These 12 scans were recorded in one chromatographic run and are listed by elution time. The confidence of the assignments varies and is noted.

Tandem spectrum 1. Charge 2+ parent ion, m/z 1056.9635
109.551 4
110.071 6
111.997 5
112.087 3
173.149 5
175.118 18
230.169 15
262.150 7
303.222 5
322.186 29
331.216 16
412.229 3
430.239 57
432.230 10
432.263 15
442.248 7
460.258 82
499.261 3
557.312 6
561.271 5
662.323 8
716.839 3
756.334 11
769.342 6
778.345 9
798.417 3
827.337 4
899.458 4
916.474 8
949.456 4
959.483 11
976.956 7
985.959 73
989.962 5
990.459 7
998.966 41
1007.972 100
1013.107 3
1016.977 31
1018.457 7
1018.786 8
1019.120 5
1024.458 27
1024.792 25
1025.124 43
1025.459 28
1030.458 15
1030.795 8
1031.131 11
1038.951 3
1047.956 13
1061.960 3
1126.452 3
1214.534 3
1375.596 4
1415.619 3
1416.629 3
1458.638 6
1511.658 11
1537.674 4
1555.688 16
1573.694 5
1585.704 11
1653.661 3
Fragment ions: y(1) at 175.12 | y(2) at 262.15 | y(4) at 430.24 | y(16) at 1653.66 | y(16)++ at 827.34 | b(1) at 331.22 | b(2) at 460.26 | b(3) at 557.31 | b(6) at 798.42 | b(7) at 899.46 | y(4)-H2O at 412.23 | y(5)-H3PO4 at 499.26 | y(15)-H3PO4 at 1458.64 | y(16)-H3PO4 at 1555.69 | y(16)-H3PO4++ at 778.35 | b(2)-H2O at 442.25 | b(14)-H3PO4 at 1585.70 | a(1) at 303.22 | a(2) at 432.26 | parent-H3PO4++ at 1007.97 | parent-H2O++ at 1047.96 | immonium R-NH3 at 112.09 | tag ion at 230.17
Candidates:
1) (tmt)-TEPPGSTAGC(cam)NNTS(ph)PASR [98%]
Calculated mass: 2111.9146 Da
Mass error: -1.0 ppm
Protein's organism: Danio rerio
Order not fixed by the main ion series: P4-S6, A8-S14, P15-A16

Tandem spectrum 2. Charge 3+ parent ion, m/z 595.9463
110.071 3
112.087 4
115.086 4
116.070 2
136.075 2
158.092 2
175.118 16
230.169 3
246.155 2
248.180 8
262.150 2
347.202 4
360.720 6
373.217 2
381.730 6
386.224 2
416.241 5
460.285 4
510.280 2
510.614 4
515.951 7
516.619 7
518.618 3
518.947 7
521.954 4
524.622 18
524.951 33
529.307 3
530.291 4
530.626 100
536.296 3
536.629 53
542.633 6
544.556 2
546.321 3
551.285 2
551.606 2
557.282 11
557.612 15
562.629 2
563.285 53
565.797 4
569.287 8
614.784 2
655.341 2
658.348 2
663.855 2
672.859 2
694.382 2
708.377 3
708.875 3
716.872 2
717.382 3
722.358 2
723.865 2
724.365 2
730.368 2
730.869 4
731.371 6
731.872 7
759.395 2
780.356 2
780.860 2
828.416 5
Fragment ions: y(1) at 175.12 | y(2) at 246.16 | y(3) at 347.20 | y(4) at 460.29 | b(4)++ at 381.73 | y(1)-NH3 at 158.09 | y(5)-H3PO4 at 529.31 | y(6)-H3PO4 at 658.35 | y(7)-H3PO4 at 759.40 | b(4)-NH3++ at 373.22 | b(5)-H3PO4++ at 416.24 | b(8)-H3PO4++ at 614.78 | parent-H3PO4+++ at 563.29 | immonium R-NH3 at 112.09 | immonium Y at 136.08 | tag ion at 230.17
Candidates:
1) (tmt)-RGYRS(ph)TES(ph)LTAR [80%]
2) (tmt)-RGYRS(ph)T(ph)ESLTAR [15%]
Same sequence; the site is what is uncertain.
Protein's organism: Danio rerio

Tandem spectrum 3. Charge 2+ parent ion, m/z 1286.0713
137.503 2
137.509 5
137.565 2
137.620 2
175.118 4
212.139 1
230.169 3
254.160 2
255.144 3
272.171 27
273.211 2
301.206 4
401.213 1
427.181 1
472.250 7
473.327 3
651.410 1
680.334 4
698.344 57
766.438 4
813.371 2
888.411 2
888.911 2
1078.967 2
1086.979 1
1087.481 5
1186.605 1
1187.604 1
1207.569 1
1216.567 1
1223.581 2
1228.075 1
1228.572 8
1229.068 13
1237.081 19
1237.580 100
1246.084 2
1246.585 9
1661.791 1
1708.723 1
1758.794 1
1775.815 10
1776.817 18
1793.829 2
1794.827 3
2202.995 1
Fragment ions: y(1) at 175.12 | y(2) at 272.17 | y(3) at 401.21 | y(4) at 472.25 | y(6) at 698.34 | y(7) at 813.37 | b(1) at 301.21 | b(4) at 651.41 | b(5) at 766.44 | b(8) at 1186.61 | y(2)-H2O at 254.16 | y(2)-NH3 at 255.14 | y(6)-H2O at 680.33 | y(18)-H3PO4++ at 1086.98 | b(13)-H3PO4 at 1775.82 | b(13)-H3PO4++ at 888.41 | a(1) at 273.21 | parent-H3PO4++ at 1237.08 | internal PEAE at 427.18 | tag ion at 230.17 | b(13)-H3PO4++ 13C at 888.91 | b(8) 13C at 1187.60 | b(13)-H3PO4 13C at 1776.82
Candidates:
1) (tmt)-APPRDYQENYQS(ph)DPEAEPR [99%]
Calculated mass: 2570.1278 Da
Mass error: +0.1 ppm
Protein's organism: Danio rerio
Order not fixed by the main ion series: P2-R4, Y6-E8, N9-S12, P14-E15

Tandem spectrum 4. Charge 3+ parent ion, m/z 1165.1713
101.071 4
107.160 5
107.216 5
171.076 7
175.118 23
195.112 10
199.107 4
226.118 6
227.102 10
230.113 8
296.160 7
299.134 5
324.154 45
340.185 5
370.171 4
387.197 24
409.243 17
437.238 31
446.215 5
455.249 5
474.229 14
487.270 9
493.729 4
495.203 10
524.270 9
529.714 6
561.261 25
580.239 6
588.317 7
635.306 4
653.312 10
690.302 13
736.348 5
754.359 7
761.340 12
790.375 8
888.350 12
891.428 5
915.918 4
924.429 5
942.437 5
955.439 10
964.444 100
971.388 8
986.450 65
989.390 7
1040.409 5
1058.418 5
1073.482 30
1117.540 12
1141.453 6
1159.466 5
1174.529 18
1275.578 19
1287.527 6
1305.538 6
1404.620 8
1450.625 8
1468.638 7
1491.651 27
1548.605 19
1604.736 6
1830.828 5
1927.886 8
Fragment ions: y(1) at 175.12 | y(3) at 387.20 | y(4) at 474.23 | y(5) at 561.26 | y(6) at 690.30 | y(7) at 761.34 | y(9) at 986.45 | y(9)++ at 493.73 | y(10) at 1073.48 | y(11) at 1174.53 | y(12) at 1275.58 | y(13) at 1404.62 | y(14) at 1491.65 | y(15) at 1604.74 | y(17) at 1830.83 | y(17)++ at 915.92 | y(18) at 1927.89 | y(18)++ at 964.44 | b(6) at 888.35 | b(10) at 1305.54 | y(3)-NH3 at 370.17 | y(18)-H2O++ at 955.44 | b(3)-H3PO4 at 487.27 | b(4)-H3PO4 at 588.32 | b(6)-H3PO4 at 790.38 | b(7)-H3PO4 at 891.43 | b(7)-H2O at 971.39 | b(8)-H2O at 1058.42 | b(9)-H2O at 1159.47 | b(10)-H2O at 1287.53 | b(12)-H3PO4 at 1468.64 | b(12)-H2O at 1548.61 | internal PP at 195.11 | internal TP at 199.11 | internal PQ at 226.12 | internal PE at 227.10 | internal TQ at 230.11 | internal TPP at 296.16 | internal PPE at 324.15 | internal PEI at 340.19 | internal PPEI at 437.24 | internal PPEIS at 524.27 | internal PPEISE at 653.31 | immonium Q at 101.07
Candidates:
1) (tmt)-S(ph)TSTSDTSTQC(cam)TPPEISETTSPQAESSPDR [40%]
2) (tmt)-STS(ph)TSDTSTQC(cam)TPPEISETTSPQAESSPDR [25%]
3) (tmt)-STSTS(ph)DTSTQC(cam)TPPEISETTSPQAESSPDR [10%]
4) (tmt)-ST(ph)STSDTSTQC(cam)TPPEISETTSPQAESSPDR [10%]
Same sequence; the site is what is uncertain.
Protein's organism: Danio rerio

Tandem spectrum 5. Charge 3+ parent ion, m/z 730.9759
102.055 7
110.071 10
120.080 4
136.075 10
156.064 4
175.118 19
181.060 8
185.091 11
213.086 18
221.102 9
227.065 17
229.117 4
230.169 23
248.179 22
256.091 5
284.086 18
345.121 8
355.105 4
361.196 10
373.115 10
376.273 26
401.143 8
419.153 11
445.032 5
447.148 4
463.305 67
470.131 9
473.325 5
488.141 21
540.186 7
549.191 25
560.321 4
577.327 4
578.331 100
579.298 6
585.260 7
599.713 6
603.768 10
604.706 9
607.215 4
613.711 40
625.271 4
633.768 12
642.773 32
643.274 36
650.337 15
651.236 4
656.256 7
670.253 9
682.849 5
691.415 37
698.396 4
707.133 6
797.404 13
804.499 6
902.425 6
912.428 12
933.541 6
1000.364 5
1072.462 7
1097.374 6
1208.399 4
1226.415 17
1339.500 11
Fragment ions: y(1) at 376.27 | y(2) at 463.31 | y(3) at 578.33 | y(4) at 691.42 | y(5) at 804.50 | y(6) at 933.54 | y(3)-H2O at 560.32 | b(2)-NH3 at 227.07 | b(3)-NH3 at 284.09 | a(1) at 102.06 | immonium H at 110.07 | immonium Y at 136.08 | tag ion at 230.17
Candidates:
1) (ac)-SNGY(ph)EDHM(ox)ADELIDSK(tmt) [80%]
2) (ac)-S(ph)NGYEDHM(ox)ADELIDSK(tmt) [10%]
Same sequence; the site is what is uncertain.
Protein's organism: Danio rerio

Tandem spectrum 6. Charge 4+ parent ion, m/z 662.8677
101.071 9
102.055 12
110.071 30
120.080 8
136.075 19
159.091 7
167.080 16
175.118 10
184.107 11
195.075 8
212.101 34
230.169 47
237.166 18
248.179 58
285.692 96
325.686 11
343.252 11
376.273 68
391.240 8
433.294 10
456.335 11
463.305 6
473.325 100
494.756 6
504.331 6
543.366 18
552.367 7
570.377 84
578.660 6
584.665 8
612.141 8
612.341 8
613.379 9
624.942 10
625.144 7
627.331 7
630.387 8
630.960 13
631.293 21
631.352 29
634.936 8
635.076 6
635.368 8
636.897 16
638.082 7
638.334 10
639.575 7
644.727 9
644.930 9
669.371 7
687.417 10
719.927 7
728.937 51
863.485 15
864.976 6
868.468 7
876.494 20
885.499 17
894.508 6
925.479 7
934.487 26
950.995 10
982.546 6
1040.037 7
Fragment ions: y(1) at 376.27 | y(2) at 473.33 | y(2)++ at 237.17 | y(3) at 570.38 | y(3)++ at 285.69 | y(5)++ at 391.24 | b(1) at 343.25 | b(2) at 456.34 | b(3) at 543.37 | b(8)++ at 636.90 | b(9)++ at 687.42 | b(13)++ at 934.49 | b(15)++ at 1040.04 | y(3)-H2O at 552.37 | b(10)-H3PO4++ at 728.94 | b(12)-NH3++ at 868.47 | b(13)-H3PO4++ at 885.50 | b(13)-H2O++ at 925.48 | internal PN-CO at 184.11 | internal PN at 212.10 | tag ion at 230.17
Candidates:
1) (tmt)-LLSPSTSK(tmt)TT(ph)PTDPNPPK(tmt) [90%]
Calculated mass: 2647.4442 Da
Mass error: -1.0 ppm
Protein's organism: Danio rerio
Order not fixed by the main ion series: P4-K8, T10-D13, P14-N15

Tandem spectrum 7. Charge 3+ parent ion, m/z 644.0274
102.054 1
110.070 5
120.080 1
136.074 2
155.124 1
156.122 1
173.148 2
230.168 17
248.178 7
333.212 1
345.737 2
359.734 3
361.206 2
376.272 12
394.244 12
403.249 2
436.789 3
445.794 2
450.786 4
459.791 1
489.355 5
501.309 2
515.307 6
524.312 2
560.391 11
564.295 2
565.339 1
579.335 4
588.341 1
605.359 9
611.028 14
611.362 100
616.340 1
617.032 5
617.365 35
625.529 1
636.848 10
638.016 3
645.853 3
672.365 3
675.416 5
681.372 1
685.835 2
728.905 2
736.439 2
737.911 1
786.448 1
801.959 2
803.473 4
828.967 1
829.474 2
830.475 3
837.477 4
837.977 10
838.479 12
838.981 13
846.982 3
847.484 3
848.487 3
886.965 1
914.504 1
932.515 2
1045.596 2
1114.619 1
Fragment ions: y(1) at 376.27 | y(2) at 489.36 | y(3) at 560.39 | y(4) at 675.42 | y(5) at 803.47 | y(6) at 932.52 | y(7) at 1045.60 | b(1) at 361.21 | b(2)++ at 359.73 | b(5)++ at 564.30 | b(7)++ at 685.84 | y(5)-NH3 at 786.45 | y(6)-H2O at 914.50 | y(8)-H3PO4 at 1114.62 | y(9)-H3PO4++ at 736.44 | b(3)-H3PO4++ at 394.24 | b(4)-H3PO4++ at 450.79 | b(5)-H3PO4++ at 515.31 | b(6)-H3PO4++ at 579.34 | b(7)-H3PO4++ at 636.85 | b(8)-H3PO4++ at 672.37 | b(9)-H3PO4++ at 728.91 | a(1) at 333.21 | parent-H3PO4+++ at 611.36 | parent-H2O+++ at 638.02 | immonium E at 102.05 | tag ion at 230.17
Candidates:
1) (tmt)-MK(tmt)S(ph)LEQDALK(tmt) [99%]
Calculated mass: 1929.0615 Da
Mass error: -0.6 ppm
Protein's organism: Danio rerio
Order not fixed by the main ion series: none

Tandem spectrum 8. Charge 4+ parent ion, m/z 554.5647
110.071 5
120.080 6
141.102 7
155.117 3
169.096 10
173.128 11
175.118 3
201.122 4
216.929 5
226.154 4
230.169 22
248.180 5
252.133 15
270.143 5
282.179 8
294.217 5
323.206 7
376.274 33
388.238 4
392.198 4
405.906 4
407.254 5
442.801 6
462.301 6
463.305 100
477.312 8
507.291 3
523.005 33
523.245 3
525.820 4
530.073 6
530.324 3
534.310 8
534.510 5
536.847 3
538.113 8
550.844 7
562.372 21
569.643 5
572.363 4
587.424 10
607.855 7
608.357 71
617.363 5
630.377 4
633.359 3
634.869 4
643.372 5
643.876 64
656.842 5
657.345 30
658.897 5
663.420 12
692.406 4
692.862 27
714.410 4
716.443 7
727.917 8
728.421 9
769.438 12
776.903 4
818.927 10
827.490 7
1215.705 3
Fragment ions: y(1) at 376.27 | y(2) at 463.31 | y(3) at 562.37 | y(4) at 663.42 | b(1) at 587.42 | b(1)++ at 294.22 | b(4)++ at 442.80 | b(7)++ at 657.35 | b(8)++ at 692.86 | b(10)++ at 776.90 | y(4)-H2O++ at 323.21 | y(5)-H2O at 716.44 | y(6)-H2O++ at 407.25 | b(5)-H3PO4++ at 477.31 | b(6)-H3PO4++ at 550.84 | b(7)-H3PO4 at 1215.71 | b(7)-H3PO4++ at 608.36 | b(8)-H3PO4++ at 643.88 | b(9)-H3PO4++ at 692.41 | b(10)-H3PO4++ at 727.92 | internal AP-CO at 141.10 | internal AP at 169.10 | internal SL-CO at 173.13 | internal SL at 201.12 | internal PAT-H2O at 252.13 | internal PAT at 270.14 | immonium F at 120.08 | tag ion at 230.17 | b(10)-H3PO4++ 13C at 728.42
Candidates:
1) (tmt)-K(tmt)PSLS(ph)FDAPATVSK(tmt) [90%]
2) (tmt)-K(tmt)PS(ph)LSFDAPATVSK(tmt) [10%]
Same sequence; the site is what is uncertain.
Calculated mass: 2214.2270 Da
Mass error: +1.2 ppm
Protein's organism: Danio rerio
Order not fixed by the main ion series: P2-L4, S5-D7, P9-A10

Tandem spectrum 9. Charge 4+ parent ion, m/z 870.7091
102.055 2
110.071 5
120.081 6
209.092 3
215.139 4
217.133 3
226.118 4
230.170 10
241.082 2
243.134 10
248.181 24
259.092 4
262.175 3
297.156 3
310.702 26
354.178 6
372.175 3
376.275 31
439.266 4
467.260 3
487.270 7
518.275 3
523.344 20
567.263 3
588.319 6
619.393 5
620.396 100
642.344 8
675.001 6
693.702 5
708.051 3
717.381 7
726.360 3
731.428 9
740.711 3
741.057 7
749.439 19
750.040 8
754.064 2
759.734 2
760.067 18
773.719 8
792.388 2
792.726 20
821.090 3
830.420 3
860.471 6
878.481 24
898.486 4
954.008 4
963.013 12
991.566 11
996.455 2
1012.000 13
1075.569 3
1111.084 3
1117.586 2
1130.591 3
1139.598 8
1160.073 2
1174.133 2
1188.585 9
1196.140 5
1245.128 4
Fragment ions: y(1) at 376.28 | y(2) at 523.34 | y(2)++ at 262.18 | y(3) at 620.40 | y(3)++ at 310.70 | y(4) at 749.44 | y(5) at 878.48 | y(6) at 991.57 | b(16)++ at 1012.00 | b(16)+++ at 675.00 | b(18)+++ at 726.36 | b(19)+++ at 750.04 | b(20)++ at 1160.07 | b(20)+++ at 773.72 | b(21)++ at 1188.59 | b(21)+++ at 792.73 | b(22)++ at 1245.13 | b(22)+++ at 830.42 | y(4)-H2O at 731.43 | y(5)-H2O at 860.47 | y(6)-H2O++ at 487.27 | internal LEE at 372.18 | immonium E at 102.06 | immonium H at 110.07 | immonium F at 120.08
Candidates:
1) (tmt)-HRSTSTPNVHM(ox)VSTLEPGAAGLLEEPFK(tmt) [90%]
Calculated mass: 3478.8284 Da
Mass error: -6.1 ppm
Protein's organism: Danio rerio
Order not fixed by the main ion series: H1-E16, P17-G18

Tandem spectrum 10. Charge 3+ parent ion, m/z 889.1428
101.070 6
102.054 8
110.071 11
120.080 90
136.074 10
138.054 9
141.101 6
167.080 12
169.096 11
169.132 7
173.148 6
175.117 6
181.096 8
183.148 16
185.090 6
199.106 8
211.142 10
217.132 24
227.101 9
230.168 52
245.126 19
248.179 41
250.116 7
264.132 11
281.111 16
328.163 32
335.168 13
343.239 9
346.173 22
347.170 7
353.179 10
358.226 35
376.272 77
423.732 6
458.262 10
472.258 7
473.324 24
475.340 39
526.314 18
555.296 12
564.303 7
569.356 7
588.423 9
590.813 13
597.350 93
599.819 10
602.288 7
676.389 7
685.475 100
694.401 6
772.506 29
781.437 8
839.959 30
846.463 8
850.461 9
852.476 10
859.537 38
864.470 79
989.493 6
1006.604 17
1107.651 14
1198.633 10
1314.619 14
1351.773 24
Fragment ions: y(1) at 376.27 | y(2) at 475.34 | y(3) at 588.42 | y(4) at 685.48 | y(4)++ at 343.24 | y(5) at 772.51 | y(6) at 859.54 | y(7) at 1006.60 | y(8) at 1107.65 | y(10) at 1351.77 | y(10)++ at 676.39 | y(14)++ at 852.48 | b(1) at 358.23 | b(3) at 526.31 | b(4) at 597.35 | b(5) at 694.40 | b(6) at 781.44 | b(11) at 1314.62 | b(7)-H3PO4 at 864.47 | a(4) at 569.36 | internal PA-CO at 141.10 | internal PS-H2O at 167.08 | internal PA at 169.10 | internal PI-CO at 183.15 | internal PS at 185.09 | internal PI at 211.14 | internal PF-CO at 217.13 | internal PF at 245.13 | internal PFT-H2O at 328.16 | internal PFT at 346.17 | internal PPSA at 353.18 | immonium Q at 101.07 | immonium F at 120.08 | tag ion at 230.17
Candidates:
1) (tmt)-QPAAPST(ph)PPSAPFTFSSPIVK(tmt) [95%]
Calculated mass: 2664.3970 Da
Mass error: +3.6 ppm
Protein's organism: Danio rerio
Order not fixed by the main ion series: P2-A3, P8-A11, P12-F13

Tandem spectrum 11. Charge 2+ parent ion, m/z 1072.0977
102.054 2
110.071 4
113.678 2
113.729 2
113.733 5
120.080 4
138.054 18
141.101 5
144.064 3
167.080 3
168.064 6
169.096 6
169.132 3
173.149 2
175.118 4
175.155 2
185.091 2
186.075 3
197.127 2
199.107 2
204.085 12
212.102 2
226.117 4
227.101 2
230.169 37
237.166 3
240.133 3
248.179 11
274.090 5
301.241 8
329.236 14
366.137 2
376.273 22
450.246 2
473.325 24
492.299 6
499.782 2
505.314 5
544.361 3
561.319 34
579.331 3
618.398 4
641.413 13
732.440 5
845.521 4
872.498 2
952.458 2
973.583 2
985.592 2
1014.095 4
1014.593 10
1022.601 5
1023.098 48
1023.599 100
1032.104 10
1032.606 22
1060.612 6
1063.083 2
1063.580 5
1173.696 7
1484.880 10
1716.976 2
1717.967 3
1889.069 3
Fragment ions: y(1) at 376.27 | y(2) at 505.31 | y(3) at 618.40 | y(4) at 732.44 | y(5) at 845.52 | y(6) at 973.58 | y(7) at 1060.61 | y(8) at 1173.70 | y(11) at 1484.88 | b(1) at 329.24 | b(2) at 492.30 | y(13)-H3PO4 at 1716.98 | b(3)-H3PO4 at 561.32 | b(6)-H3PO4 at 872.50 | b(6)-H2O at 952.46 | b(7)-H3PO4 at 985.59 | a(1) at 301.24 | parent-H3PO4++ at 1023.10 | parent-H2O++ at 1063.08 | parent-NH3++ at 1063.58 | immonium E at 102.05 | tag ion at 230.17 | parent-H3PO4++ 13C at 1023.60 | y(13)-H3PO4 13C at 1717.97
Candidates:
1) (tmt)-VYS(ph)PTILSQLNLEK(tmt) [98%]
Calculated mass: 2142.1743 Da
Mass error: +3.0 ppm
Protein's organism: Danio rerio
Order not fixed by the main ion series: P4-I6

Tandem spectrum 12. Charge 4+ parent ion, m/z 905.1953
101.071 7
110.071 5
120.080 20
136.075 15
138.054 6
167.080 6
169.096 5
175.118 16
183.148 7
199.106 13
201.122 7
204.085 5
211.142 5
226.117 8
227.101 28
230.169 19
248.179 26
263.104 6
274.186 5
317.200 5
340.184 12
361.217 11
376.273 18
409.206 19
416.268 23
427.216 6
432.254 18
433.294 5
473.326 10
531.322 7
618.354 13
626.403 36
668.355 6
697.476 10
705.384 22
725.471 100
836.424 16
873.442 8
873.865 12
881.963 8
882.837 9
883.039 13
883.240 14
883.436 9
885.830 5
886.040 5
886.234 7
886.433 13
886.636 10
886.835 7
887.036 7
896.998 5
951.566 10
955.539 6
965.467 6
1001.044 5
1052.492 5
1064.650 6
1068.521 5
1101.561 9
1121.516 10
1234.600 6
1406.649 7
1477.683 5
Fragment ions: y(1) at 175.12 | y(2) at 274.19 | y(3) at 361.22 | y(4) at 432.25 | y(5) at 531.32 | y(6) at 618.35 | y(7) at 705.38 | y(8) at 836.42 | y(9) at 965.47 | y(10) at 1052.49 | b(1) at 317.20 | b(2) at 416.27 | b(4) at 626.40 | b(5) at 725.47 | b(7) at 951.57 | b(8) at 1064.65 | y(11)-H3PO4 at 1121.52 | y(12)-H3PO4 at 1234.60 | y(14)-H3PO4 at 1406.65 | y(15)-H3PO4 at 1477.68 | a(5) at 697.48 | internal PL-CO at 183.15 | internal PE-CO at 199.11 | internal LS at 201.12 | internal PL at 211.14 | internal PE at 227.10 | internal PEL at 340.18 | internal PELS at 427.22 | internal PELSLQ at 668.36 | immonium Q at 101.07 | immonium Y at 136.08 | tag ion at 230.17
Candidates:
1) (tmt)-SVPLVPELSLQNSQASYAGDLS(ph)SEMSSVASVR [90%]
2) (tmt)-SVPLVPELSLQNSQASYAGDLSS(ph)EMSSVASVR [5%]
Same sequence; the site is what is uncertain.
Calculated mass: 3616.7535 Da
Mass error: -0.4 ppm
Order not fixed by the main ion series: P3-L4, P6-E7, S9-S22

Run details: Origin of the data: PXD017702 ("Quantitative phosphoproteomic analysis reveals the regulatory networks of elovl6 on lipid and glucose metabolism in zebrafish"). organism=Danio rerio. The sample: material: liver; extract: IMAC phosphopeptide enrichment; tmt mix: wild type and elovl6 knockout livers. Protease used: trypsin. Fragmentation by HCD; spectra measured on Q Exactive Plus.